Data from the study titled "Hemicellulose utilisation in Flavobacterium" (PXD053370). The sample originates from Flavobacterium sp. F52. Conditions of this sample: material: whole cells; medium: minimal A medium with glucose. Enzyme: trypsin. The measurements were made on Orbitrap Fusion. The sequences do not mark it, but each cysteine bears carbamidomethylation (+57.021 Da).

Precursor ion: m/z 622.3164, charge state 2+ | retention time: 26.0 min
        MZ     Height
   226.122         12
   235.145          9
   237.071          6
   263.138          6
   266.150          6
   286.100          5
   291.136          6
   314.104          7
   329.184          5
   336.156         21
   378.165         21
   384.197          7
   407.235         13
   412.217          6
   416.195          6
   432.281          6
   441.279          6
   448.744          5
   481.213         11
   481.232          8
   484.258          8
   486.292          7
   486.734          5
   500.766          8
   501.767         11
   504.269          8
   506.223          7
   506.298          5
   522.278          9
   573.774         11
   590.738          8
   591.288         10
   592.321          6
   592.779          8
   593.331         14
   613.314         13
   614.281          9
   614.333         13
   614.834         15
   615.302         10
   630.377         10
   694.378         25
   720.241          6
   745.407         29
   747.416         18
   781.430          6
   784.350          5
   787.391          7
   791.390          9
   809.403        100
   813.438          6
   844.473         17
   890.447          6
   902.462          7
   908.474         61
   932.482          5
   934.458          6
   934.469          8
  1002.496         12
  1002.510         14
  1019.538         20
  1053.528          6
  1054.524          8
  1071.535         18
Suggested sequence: TAYVDTSVLM[+15.9949]K
Confidence: 0.99
Modified residues: oxidation on M10
Molecular formula: C54H90N12O19S
Mass error: +1.3 ppm
Neutral mass: 1242.618 Da
Stretches of unproven order: T1-A2, L9-K11
Peak assignments: 407.24 = y(3); 506.30 = y(4); 593.33 = y(5); 694.38 = y(6); 809.40 = y(7); 908.47 = y(8); 1071.54 = y(9); 336.16 = b(3); 630.38 = y(6)-CH4SO; 745.41 = y(7)-CH4SO; 791.39 = y(7)-H2O; 844.47 = y(8)-CH4SO; 1053.53 = y(9)-H2O; 613.31 = prec-H2O 2+; 378.17 = internal-YVD